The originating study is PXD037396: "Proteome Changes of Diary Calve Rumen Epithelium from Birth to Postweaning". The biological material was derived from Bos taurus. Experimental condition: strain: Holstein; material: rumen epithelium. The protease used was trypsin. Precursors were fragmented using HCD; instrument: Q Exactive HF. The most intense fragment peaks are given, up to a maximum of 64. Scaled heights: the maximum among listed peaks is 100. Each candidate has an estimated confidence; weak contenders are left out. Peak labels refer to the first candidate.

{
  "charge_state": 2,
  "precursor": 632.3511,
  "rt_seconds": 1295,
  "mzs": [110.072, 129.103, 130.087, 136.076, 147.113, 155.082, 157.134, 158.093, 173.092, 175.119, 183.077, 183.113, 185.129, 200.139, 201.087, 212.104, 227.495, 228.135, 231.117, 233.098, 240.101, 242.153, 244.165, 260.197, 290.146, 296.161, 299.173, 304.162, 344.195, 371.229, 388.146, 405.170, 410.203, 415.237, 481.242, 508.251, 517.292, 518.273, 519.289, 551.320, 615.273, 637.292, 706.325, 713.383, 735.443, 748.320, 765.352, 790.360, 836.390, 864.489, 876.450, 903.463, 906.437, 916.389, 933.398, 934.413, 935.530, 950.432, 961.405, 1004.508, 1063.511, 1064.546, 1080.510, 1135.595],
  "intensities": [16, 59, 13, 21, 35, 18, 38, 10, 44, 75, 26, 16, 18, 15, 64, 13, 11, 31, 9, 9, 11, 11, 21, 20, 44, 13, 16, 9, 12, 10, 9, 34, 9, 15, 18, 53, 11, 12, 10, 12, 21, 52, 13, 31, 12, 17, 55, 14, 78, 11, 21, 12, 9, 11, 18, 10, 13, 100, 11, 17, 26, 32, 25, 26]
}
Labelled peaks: 147.113 (y1), 260.197 (y2), 551.320 (y4), 1135.595 (y9), 713.383 (b6), 1004.508 (b8), 129.103 (y1-H2O), 130.087 (y1-NH3), 136.076 (immonium Y)
Peptide: KEENVLQYLK
Confidence: moderate, 65%
Other contenders: VKENELQYLK, very low, 20%; KEENVLYQLK, very low, 5%
Another precursor seems to contribute: EALNAQEGFER/2 at m/z 632.31, with 175.119 (y1), 201.087 (b2), 304.162 (y2), 508.251 (y4), 637.292 (y5), 765.352 (y6), 836.390 (y7), 950.432 (y8), 1063.511 (y9)